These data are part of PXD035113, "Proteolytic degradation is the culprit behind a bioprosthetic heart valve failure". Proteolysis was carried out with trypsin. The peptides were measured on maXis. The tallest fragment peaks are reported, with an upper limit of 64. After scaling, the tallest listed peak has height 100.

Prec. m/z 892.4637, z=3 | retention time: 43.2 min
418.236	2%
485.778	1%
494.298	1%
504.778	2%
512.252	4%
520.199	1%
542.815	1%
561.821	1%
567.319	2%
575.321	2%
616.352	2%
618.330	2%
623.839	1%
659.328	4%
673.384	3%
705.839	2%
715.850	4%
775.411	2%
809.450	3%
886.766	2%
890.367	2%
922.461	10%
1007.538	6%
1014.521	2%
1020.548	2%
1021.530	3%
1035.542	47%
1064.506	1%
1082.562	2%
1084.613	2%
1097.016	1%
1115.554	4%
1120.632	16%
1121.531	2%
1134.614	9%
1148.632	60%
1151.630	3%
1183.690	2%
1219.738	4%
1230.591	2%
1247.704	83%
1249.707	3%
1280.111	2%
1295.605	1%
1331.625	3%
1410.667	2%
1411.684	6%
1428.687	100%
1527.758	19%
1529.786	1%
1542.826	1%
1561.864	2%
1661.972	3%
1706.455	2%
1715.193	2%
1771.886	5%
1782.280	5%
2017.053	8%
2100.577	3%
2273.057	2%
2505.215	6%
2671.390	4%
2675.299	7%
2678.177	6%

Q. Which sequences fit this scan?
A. FNRPFLM[+15.9949]IIVPTDTQNIFFMSK
Certainty: high

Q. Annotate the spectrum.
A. 512.252 (y4), 618.330 (int(PFLM[+15.9949]I)), 659.328 (y5), 705.839 (y12-H2O^2), 775.411 (b6), 922.461 (b7), 1007.538 (y17^2), 1014.521 (y8), 1035.542 (b8), 1082.562 (b18^2), 1115.554 (y9), 1120.632 (a9), 1148.632 (b9), 1230.591 (y10), 1247.704 (b10), 1331.625 (y11), 1410.667 (y12-H2O), 1411.684 (y12-NH3), 1428.687 (y12), 1527.758 (y13), 1542.826 (b13-H2O), 1771.886 (b15-H2O), 2017.053 (b17)

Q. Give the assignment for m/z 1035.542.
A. The ion at m/z 1035.542 is b8, corresponding to the first 8 residues (FNRPFLMI), charge 1+.

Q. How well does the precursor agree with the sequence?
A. m/z (calc) = 892.4623; error = +1.5 ppm.